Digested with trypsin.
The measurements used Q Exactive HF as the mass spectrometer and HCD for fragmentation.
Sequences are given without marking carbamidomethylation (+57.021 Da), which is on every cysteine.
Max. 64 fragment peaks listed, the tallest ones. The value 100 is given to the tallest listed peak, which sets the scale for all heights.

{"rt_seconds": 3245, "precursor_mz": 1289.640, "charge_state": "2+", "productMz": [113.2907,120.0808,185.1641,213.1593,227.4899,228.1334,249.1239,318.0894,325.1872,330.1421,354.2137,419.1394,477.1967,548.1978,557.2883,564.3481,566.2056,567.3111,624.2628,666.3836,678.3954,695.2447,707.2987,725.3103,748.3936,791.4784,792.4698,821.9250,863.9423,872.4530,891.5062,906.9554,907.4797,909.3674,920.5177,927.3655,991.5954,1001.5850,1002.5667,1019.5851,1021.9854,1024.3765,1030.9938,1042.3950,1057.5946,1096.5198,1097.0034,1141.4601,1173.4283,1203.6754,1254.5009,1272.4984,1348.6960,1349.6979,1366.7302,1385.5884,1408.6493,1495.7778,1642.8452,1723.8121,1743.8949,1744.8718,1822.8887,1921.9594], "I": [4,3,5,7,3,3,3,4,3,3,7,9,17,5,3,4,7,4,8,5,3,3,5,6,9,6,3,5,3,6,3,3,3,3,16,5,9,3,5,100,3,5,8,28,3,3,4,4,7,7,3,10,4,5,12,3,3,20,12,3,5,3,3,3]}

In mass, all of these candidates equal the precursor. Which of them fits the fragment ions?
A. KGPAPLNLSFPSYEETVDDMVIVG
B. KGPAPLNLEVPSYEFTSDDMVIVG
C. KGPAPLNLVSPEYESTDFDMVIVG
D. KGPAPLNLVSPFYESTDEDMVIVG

The answer is B. b and y ions with a match: 6 for A, 16 for B, 10 for C and 6 for D.

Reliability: 0.99
Fragment ions: {"120.08": "imm(F)", "185.16": "internal VI-CO", "213.16": "internal VI", "228.13": "internal LN", "249.12": "internal FT", "325.19": "internal PLN", "354.21": "b4+", "419.14": "internal TSDD", "477.20": "internal PSYE", "564.35": "b6+", "567.31": "internal PLNLE", "624.26": "internal PSYEF", "666.38": "internal PLNLEV", "678.40": "b7+", "725.31": "internal PSYEFT", "748.39": "b14++", "791.48": "b8+", "821.93": "b15++", "863.94": "b16-NH3++", "872.45": "b16++", "906.96": "b17-H2O++", "920.52": "b9+", "991.60": "a10+", "1001.59": "b10-H2O+", "1002.57": "b10-NH3+", "1019.59": "b10+", "1021.99": "b19-H2O++", "1030.99": "b19++", "1096.52": "b20++", "1203.68": "b12+", "1349.70": "b13-NH3+", "1366.73": "b13+", "1495.78": "b14+", "1642.85": "b15+", "1743.89": "b16+"}